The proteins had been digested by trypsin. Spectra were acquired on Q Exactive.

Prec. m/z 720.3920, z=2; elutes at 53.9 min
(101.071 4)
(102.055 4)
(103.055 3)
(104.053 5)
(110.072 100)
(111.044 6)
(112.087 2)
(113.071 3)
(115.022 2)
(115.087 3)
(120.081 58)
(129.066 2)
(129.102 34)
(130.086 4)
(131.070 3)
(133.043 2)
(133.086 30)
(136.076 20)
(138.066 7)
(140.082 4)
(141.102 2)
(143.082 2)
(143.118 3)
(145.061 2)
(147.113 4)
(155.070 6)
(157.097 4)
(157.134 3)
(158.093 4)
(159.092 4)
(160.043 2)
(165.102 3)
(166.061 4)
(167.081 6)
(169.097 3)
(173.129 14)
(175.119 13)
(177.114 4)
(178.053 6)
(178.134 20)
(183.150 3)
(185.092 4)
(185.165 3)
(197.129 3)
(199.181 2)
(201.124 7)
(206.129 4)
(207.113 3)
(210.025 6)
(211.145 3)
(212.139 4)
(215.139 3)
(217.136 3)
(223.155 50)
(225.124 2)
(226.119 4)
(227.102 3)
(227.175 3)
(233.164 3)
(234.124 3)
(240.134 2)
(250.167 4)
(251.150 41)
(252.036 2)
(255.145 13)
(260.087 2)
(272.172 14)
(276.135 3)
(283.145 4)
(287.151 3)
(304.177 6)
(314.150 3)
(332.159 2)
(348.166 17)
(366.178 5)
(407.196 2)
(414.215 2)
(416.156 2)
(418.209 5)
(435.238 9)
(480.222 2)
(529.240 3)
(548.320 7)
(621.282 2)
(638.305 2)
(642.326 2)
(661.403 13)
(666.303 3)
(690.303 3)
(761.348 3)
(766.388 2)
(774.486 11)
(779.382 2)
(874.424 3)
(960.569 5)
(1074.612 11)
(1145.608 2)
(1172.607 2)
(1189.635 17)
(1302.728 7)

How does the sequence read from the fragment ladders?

For precursor m/z 720.3920 and charge 2+: neutral mass 1438.769 Da.

The y series goes from the C-terminus, and its starting value is water plus a proton (19.018):
y1 175.119: +156.101 = R
y2 272.172: +97.053 = P
y3 435.238: +163.066 = Y
y4 548.320: +113.082 = L/I
y5 661.403: +113.083 = L/I
y6 774.486: +113.083 = L/I
y7 960.569: +186.083 = W
y8 1074.612: +114.043 = N
y9 1189.635: +115.023 = D
y10 1302.728: +113.093 = L/I
Remainder from the last y ion to MH+: 137.05 = H

b series (read from the N-terminus; start 1.007, a proton):
b2 251.150: +250.143 = possibly H + L/I (order not shown)
b3 366.178: +115.028 = D
b4 480.222: +114.044 = N
b5 666.303: +186.081 = W
b6 779.382: +113.079 = L/I

The matched peptide reads HLDNWILLYPR and has a calculated mass of 1438.772 Da. These steps cannot tell L from I.

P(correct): 0.99
Peak assignments: 175.12 = y1 | 272.17 = y2 | 435.24 = y3 | 548.32 = y4 | 661.40 = y5 | 774.49 = y6 | 960.57 = y7 | 1074.61 = y8 | 1189.64 = y9 | 1302.73 = y10 | 251.15 = b2 | 366.18 = b3 | 480.22 = b4 | 666.30 = b5 | 779.38 = b6 | 158.09 = y1-NH3 | 255.15 = y2-NH3 | 418.21 = y3-NH3 | 1172.61 = y9-NH3 | 348.17 = b3-H2O | 223.16 = a2 | 638.31 = a5 | 199.18 = int IL-CO | 227.18 = int IL | 414.22 = int NWI | 416.16 = int DNW | 529.24 = int LDNW | 110.07 = Imm-H | 112.09 = Imm-R-NH3 | 136.08 = Imm-Y | 159.09 = Imm-W